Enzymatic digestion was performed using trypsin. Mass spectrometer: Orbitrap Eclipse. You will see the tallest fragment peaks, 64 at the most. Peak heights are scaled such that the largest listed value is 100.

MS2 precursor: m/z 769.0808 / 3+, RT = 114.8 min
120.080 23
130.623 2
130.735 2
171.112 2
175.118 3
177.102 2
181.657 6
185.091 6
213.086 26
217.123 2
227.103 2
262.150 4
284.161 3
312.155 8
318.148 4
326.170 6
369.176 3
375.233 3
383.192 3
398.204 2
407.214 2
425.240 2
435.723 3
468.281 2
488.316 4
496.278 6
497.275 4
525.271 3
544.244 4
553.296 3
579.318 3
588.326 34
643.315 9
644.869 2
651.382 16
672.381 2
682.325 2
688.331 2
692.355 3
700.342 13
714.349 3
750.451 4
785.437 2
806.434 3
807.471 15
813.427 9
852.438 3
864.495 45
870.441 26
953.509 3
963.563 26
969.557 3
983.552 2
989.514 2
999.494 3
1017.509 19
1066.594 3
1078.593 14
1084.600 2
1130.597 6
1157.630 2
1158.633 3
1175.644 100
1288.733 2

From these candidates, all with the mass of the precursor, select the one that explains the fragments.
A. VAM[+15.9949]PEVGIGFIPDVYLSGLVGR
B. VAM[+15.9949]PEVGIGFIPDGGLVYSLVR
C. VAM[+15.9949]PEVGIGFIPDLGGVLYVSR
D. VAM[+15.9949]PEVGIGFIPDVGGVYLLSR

(D)
The b and y ion matches total 17 for A, 16 for B, 17 for C and 23 for D.

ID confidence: high, 99%
Fragment annotation: 1175.644 = y11, 864.495 = y8, 588.326 = y11++, 963.563 = y9, 870.441 = b9, 213.086 = int. PD, 120.080 = imm F, 1017.509 = b10, 651.382 = y5, 807.471 = y7, 1078.593 = y10, 700.342 = b7, 643.315 = b6, 813.427 = b8, 312.155 = int. PDV, 326.170 = int. PEV, 185.091 = int. PD-CO, 496.278 = int. PEVGI, 1130.597 = b11, 262.150 = y2, 750.451 = y6, 544.244 = b5, 488.316 = y4, 318.148 = b3, 1066.594 = b11-CH4SO, 525.271 = int. PDVGGV, 579.318 = y11-H2O++, 383.192 = int. PEVG, 369.176 = int. PDVG, 553.296 = int. PEVGIG, 375.233 = y3, 852.438 = b9-H2O, 953.509 = b10-CH4SO, 999.494 = b10-H2O, 1158.633 = y11-NH3, 175.118 = y1, 682.325 = b7-H2O, 644.869 = y12++, 425.240 = int. IPDV, 227.103 = int. PE, 1157.630 = y11-H2O, 171.112 = b2, 989.514 = a10, 1288.733 = y12